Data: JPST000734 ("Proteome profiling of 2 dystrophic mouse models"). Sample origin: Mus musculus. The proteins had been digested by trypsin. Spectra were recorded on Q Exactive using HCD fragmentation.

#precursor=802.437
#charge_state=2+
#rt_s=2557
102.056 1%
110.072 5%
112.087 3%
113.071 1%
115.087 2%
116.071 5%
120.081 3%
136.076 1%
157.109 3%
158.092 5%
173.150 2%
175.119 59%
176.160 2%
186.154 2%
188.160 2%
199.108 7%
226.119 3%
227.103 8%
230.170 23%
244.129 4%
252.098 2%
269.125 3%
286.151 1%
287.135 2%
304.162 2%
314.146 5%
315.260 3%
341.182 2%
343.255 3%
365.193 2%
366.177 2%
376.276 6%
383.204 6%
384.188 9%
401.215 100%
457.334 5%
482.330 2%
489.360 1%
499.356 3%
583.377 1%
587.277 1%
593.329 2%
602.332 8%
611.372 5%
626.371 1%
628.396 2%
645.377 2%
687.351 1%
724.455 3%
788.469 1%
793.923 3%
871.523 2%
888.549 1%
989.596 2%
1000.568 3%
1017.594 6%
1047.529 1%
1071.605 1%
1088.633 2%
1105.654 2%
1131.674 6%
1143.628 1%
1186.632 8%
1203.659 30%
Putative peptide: [+229.1629]-LRELFEADPER (very high)
Modifications: a TMT 6/10/11-plex tag on the N-terminus
Formula: C68[13C]4H115N18[15N]O22
Monoisotopic mass: 1602.8569 Da
Bonds covered: 9 of 10
Order taken from the database: L4-F5
Peak labels: 102.056 [E immonium] | 112.087 [R-NH3 immonium] | 120.081 [F immonium] | 157.109 [y1-H2O] | 158.092 [y1-NH3] | 175.119 [y1] | 199.108 [int PE-CO] | 227.103 [int PE] | 230.170 [cleaved tag] | 286.151 [y2-H2O] | 287.135 [y2-NH3] | 304.162 [y2] | 315.260 [a1] | 343.255 [b1] | 383.204 [y3-H2O] | 384.188 [y3-NH3] | 401.215 [y3] | 482.330 [b2-NH3] | 499.356 [b2] | 587.277 [y5] | 593.329 [b8-H2O++] | 602.332 [b8++] | 611.372 [b3-NH3] | 628.396 [b3] | 724.455 [b4-NH3] | 793.923 [parent-NH3++] | 871.523 [b5-NH3] | 888.549 [b5] | 989.596 [a6] | 1000.568 [b6-NH3] | 1017.594 [b6] | 1071.605 [b7-NH3] | 1088.633 [b7] | 1186.632 [b8-NH3] | 1203.659 [b8]